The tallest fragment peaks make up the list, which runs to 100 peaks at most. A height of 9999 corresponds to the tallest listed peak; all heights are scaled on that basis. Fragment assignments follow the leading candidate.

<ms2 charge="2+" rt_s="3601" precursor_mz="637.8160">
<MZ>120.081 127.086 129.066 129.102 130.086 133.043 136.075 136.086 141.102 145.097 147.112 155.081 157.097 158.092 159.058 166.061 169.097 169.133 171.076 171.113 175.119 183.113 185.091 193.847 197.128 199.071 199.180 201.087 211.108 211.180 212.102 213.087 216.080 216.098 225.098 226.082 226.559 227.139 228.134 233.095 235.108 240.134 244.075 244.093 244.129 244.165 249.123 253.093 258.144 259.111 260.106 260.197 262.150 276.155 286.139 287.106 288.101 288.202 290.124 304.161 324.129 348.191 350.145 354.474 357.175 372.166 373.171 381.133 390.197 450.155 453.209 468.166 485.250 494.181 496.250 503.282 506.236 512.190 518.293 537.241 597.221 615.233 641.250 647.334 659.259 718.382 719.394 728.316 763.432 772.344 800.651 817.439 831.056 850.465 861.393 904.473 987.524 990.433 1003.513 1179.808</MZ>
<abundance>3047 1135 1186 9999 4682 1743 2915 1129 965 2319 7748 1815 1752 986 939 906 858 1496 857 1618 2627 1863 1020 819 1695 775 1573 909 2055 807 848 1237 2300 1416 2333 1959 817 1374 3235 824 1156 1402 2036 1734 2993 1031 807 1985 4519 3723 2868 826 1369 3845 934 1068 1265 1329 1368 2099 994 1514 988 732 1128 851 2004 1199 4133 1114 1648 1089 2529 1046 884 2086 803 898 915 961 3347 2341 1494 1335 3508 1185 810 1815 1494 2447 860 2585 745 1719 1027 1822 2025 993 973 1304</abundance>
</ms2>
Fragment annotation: 147.112 y1; 276.155 y2; 390.197 y3; 503.282 y4; 763.432 y6; 850.465 y7; 987.524 y8; 288.101 b2; 512.190 b4; 659.259 b5; 772.344 b6; 129.102 y1-H2O; 130.086 y1-NH3; 258.144 y2-H2O; 373.171 y3-NH3; 494.181 b4-H2O; 641.250 b5-H2O; 260.106 a2; 348.191 internal-SFI; 357.175 internal-INE; 372.166 internal-HSF; 485.250 internal-HSFI; 120.081 imm F; 133.043 imm C(cam)
Proposed peptides:
#1 [Delta:H(2)C(2)]-TC[Carbamidomethyl]HSFIINEK [0.90]
Mods: an acetaldehyde adduct on the N-terminus and carbamidomethylation on C2
Matched intensity: 38%
Bond coverage: 8 of 9
Order not shown by the fragments: T1-C2

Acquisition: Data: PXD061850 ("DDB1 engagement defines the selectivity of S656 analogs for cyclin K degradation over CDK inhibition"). The origin of the sample is Homo sapiens. The sample: strain: OCI-AML5; material: cells. For digestion, trypsin was used. Tandem mass spectra were obtained on Q Exactive HF by means of HCD fragmentation.